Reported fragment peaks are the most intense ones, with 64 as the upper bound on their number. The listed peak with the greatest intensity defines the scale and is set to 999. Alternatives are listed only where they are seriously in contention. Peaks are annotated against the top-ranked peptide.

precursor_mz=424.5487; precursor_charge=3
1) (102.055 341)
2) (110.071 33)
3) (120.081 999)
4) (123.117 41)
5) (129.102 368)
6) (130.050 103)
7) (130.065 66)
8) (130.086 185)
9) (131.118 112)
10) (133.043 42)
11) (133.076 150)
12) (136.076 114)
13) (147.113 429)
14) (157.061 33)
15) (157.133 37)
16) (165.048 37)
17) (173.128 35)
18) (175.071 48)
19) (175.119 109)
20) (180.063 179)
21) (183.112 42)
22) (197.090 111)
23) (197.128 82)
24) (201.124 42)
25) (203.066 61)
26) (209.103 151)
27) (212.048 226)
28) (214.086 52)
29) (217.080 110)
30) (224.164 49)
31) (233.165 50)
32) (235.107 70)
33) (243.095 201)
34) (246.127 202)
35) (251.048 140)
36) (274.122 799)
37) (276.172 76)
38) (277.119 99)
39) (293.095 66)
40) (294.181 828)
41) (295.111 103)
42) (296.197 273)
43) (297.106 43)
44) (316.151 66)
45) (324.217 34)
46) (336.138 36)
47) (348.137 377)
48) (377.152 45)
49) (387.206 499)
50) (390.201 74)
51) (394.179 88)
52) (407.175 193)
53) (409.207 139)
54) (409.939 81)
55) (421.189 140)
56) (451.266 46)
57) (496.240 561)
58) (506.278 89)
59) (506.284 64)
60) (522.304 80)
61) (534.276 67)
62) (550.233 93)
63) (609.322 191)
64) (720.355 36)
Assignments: 120.081 = imm F; 294.181 = y_2; 274.122 = b_2; 496.240 = y_4; 387.206 = b_3; 147.113 = y_1; 129.102 = y_1-H2O; 102.055 = imm E; 246.127 = a_2; 609.322 = y_5; 130.086 = y_1-NH3; 421.189 = int. C[Carbamidomethyl]LF; 409.207 = y_3; 277.119 = int. FE; 550.233 = int. C[Carbamidomethyl]LFE; 506.278 = a_4; 276.172 = y_2-H2O; 390.201 = int. LFE; 534.276 = b_4; 316.151 = int. LSD; 203.066 = int. SD; 175.071 = int. SD-CO; 133.043 = imm C(cam); 183.112 = int. LS-H2O; 201.124 = int. LS; 720.355 = y_6-H2O; 173.128 = int. LS-CO
Plausible peptides:
1. IC[Carbamidomethyl]LFELSDFK | high, 99%
Mods: carbamidomethylation on C2; Formula: C59H90N12O17S; Theoretical neutral mass: 1270.6268 Da; Explained intensity: 63%; Cleavages seen: 8 of 9; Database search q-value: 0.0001; Protein: Beta-crystallin B1 (crybb1, Q6DGZ8); Location: 133-142; Residues whose order the peaks leave open: I1-C2

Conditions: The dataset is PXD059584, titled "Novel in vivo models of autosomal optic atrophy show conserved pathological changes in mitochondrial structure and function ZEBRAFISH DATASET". Taxon: Danio rerio. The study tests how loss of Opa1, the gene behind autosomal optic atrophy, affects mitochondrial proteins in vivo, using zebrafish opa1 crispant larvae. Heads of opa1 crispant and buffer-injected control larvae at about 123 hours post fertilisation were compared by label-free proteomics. The sample: material: larval heads. The peptides come from proteins digested with trypsin. Instrument = Q Exactive. These are deconvoluted peaks, so an ion of higher charge, the precursor included, can appear at its 1+ m/z.